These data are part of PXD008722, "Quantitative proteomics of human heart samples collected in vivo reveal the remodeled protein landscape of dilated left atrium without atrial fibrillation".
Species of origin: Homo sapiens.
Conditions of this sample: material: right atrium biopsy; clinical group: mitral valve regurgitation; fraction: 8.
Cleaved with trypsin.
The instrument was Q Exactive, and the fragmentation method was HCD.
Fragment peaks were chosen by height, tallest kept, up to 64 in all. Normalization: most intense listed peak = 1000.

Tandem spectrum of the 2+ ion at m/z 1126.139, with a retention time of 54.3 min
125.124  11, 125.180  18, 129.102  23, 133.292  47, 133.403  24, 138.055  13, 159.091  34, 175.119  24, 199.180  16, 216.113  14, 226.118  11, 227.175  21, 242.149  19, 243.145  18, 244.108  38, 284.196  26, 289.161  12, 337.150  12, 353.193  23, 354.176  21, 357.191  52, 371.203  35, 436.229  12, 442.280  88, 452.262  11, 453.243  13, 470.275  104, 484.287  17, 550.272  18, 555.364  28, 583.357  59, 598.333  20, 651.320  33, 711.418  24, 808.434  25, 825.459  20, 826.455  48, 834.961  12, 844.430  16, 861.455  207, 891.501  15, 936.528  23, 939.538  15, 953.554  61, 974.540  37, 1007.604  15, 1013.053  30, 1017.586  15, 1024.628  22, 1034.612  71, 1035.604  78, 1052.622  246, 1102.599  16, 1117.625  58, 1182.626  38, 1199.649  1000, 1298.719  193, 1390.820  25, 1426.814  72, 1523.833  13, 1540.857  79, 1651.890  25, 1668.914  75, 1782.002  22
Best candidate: LLGWIQNKVPQLPITNFNR, probability 99%
Modifications: none; Explained intensity: 92%; Bonds covered: 16 of 18; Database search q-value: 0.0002; Source protein: Filamin-C (FLNC, Q14315); Location: 165-183; Protein's organism: Homo sapiens; Precursor neutral mass: 2250.263 Da; Order not fixed by the main ion series: P13-I14
Labelled peaks: y10 at 1199.649; b9 at 1052.622; y7 at 861.455; y11 at 1298.719; b4 at 470.275; a4 at 442.280; y13 at 1540.857; b9-NH3 at 1035.604; y14 at 1668.914; y12 at 1426.814; b9-H2O at 1034.612; b8 at 953.554; b5 at 583.357; prec-NH3 2+ at 1117.625; int LGW at 357.191; y14-NH3 2+ at 826.455; int GW at 244.108; y10-NH3 at 1182.626; y8 at 974.540; int QNK at 371.203; imm. W at 159.091; y5 at 651.320; y17 2+ at 1013.053; a5 at 555.364; b3 at 284.196; y14-NH3 at 1651.890; b12 at 1390.820; b7-NH3 at 808.434; b6 at 711.418; y1 at 175.119; b8-NH3 at 936.528; y15 at 1782.002; a9 at 1024.628; b2 at 227.175; b7 at 825.459; int IQ at 242.149; y4 at 550.272; int NK at 243.145; int IQNK at 484.287; y9 at 1102.599; a2 at 199.180; y7-NH3 at 844.430; y15 2+ at 891.501; int GW-CO at 216.113; y13-NH3 at 1523.833; y14 2+ at 834.961; y3 at 436.229; y2 at 289.161; int PQ at 226.118; b4-H2O at 452.262